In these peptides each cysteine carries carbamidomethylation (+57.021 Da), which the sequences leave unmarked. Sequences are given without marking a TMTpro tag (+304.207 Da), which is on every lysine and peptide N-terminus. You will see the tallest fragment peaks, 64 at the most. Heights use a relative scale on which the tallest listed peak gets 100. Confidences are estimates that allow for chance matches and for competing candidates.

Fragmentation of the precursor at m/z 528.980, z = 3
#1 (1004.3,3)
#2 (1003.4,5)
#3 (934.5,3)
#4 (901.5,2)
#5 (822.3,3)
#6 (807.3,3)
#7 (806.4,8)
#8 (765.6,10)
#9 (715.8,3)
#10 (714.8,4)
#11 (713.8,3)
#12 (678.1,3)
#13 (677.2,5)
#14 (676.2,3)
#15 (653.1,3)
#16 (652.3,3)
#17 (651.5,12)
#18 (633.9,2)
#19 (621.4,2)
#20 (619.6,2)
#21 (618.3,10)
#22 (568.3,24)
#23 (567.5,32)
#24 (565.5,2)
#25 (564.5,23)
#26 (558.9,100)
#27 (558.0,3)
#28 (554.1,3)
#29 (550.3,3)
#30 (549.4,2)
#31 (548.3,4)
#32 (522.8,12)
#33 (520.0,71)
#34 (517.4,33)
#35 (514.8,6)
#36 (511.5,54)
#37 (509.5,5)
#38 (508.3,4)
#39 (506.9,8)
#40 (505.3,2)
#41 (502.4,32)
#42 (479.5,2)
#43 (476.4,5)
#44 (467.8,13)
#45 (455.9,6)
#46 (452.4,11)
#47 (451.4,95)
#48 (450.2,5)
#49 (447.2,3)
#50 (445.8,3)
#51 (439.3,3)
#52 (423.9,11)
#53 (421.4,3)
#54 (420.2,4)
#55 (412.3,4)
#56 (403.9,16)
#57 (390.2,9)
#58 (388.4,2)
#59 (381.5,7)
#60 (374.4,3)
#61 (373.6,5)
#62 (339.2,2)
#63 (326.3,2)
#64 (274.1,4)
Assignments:
451.4 y1
564.5 y2
651.5 y3
390.2 y4++
806.4 b4
403.9 b4++
934.5 b5
467.8 b5++
567.5 b7++
558.9 b7-H2O++
502.4 b6-H2O++ or y6-H2O++
511.5 y6++ or b6++
452.4 y1 isotope
565.5 y2 isotope
652.3 y3 isotope
807.3 b4 isotope
Proposed peptides:
#1 VCLEQSLK	almost certain, 99%
Mods: only the fixed ones | Formula: C57[13C]14H123N13[15N]4O20S | Calculated monoisotopic mass: 1583.9202 Da | Matched intensity: 57% | Bond coverage: 4 of 7 | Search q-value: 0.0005 | Measured neutral mass: 1583.918 Da | Order not shown by the fragments: V1-E4

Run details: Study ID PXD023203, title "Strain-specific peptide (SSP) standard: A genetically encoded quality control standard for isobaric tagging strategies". Sample organism: Mus musculus. Mouse liver proteins digested with trypsin, peptides labelled with TMTpro 16-plex, pooled 1:1 across channels, C18 SPE; Orbitrap Eclipse LC-MS with hrMS2, SPS-MS3 or RTS-MS3 acquisition, with or without FAIMS. The sample: material: liver; mixed channels: liver from 8 mouse strains (129S1/SvImJ, A/J, C57BL/6J, CAST/EiJ, NOD/ShiLtJ, NZO/HlLtJ, PWK/PhJ, WSB/EiJ). Digestion of the proteins employed trypsin. MS instrument: Orbitrap Eclipse | fragmentation: CID. The fragment scans are low resolution (about ±0.5 m/z).